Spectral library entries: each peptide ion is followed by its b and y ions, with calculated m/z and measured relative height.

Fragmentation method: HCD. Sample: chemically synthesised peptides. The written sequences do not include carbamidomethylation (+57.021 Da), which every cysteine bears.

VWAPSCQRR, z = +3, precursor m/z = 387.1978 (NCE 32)
175.119  180 "y1"
286.155  90 "b2"
310.158  20 "y4 2+"
353.674  50 "y5 2+"
357.192  10 "b3"
402.201  699 "y6 2+"
437.719  999 "y7 2+"
530.759  390 "y8 2+"
619.309  10 "y4"
701.308  10 "b6"
706.341  20 "y5"
803.394  40 "y6"

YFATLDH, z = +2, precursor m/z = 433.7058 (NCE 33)
156.077  999 "y1"
271.104  759 "y2"
311.139  150 "b2"
382.176  10 "b3"
384.188  260 "y3"
485.235  280 "y4"
556.273  639 "y5"
703.341  210 "y6"

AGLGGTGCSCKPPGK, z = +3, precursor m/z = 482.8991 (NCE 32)
129.066  80 "b2"
147.113  60 "y1"
204.134  40 "y2"
242.150  50 "b3"
299.171  20 "b4"
301.187  200 "y3"
387.202  10 "y7 2+"
398.240  669 "y4"
467.218  80 "y8 2+"
495.728  180 "y9 2+"
526.335  70 "y5"
546.252  160 "y10 2+"
574.763  230 "y11 2+"
603.274  999 "y12 2+"
659.816  60 "y13 2+"
686.365  80 "y6"
688.326  90 "y14 2+"
773.397  170 "y7"
933.428  60 "y8"
990.450  80 "y9"

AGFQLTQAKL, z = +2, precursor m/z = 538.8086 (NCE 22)
129.066  54 "b2"
132.102  109 "y1"
260.197  490 "y2"
276.134  563 "b3"
331.234  363 "y3"
401.245  127 "y7 2+"
404.193  545 "b4"
459.293  381 "y4"
473.261  327 "b9 2+"
474.779  726 "y8 2+"
503.290  236 "y9 2+"
517.277  509 "b5"
560.340  999 "y5"
618.325  145 "b6"
673.424  818 "y6"
746.383  236 "b7"
801.483  618 "y7"
817.420  509 "b8"
945.515  109 "b9"

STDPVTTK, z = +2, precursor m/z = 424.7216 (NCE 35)
147.113  340 "y1"
189.087  300 "b2"
248.160  330 "y2"
273.168  170 "y5 2+"
304.114  30 "b3"
349.208  519 "y3"
448.277  130 "y4"
545.329  999 "y5"
660.356  260 "y6"
761.404  30 "y7"